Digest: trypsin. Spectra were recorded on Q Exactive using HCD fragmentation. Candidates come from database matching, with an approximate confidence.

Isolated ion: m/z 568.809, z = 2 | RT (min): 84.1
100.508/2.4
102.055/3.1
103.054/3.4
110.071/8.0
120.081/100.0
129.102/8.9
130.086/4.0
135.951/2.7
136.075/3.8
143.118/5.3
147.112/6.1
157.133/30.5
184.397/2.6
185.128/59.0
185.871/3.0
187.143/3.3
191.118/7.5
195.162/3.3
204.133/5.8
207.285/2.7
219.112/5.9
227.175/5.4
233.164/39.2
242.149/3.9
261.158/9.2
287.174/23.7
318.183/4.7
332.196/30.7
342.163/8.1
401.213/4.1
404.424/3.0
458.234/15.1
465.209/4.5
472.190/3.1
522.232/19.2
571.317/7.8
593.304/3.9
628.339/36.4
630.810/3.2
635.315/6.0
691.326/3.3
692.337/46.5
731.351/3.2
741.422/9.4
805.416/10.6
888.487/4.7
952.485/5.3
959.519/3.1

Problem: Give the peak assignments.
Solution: 120.08: imm F | 185.13: b2 | 692.34: y7 | 233.16: int(FI-CO) | 628.34: y7-CH4SO | 332.20: b3 | 157.13: a2 | 522.23: y5 | 458.23: y5-CH4SO | 805.42: y8 | 741.42: y8-CH4SO | 261.16: int(FI) | 129.10: y1-H2O | 571.32: y6-CH4SO | 191.12: int(AF-CO) | 147.11: y1 | 635.32: y6 | 219.11: int(AF) | 204.13: y2 | 952.49: y9 | 318.18: int(FIG) | 888.49: y9-CH4SO | 465.21: y4 | 401.21: y4-CH4SO | 130.09: y1-NH3

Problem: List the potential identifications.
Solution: IAFIGLGNM[+15.9949]GK (0.99)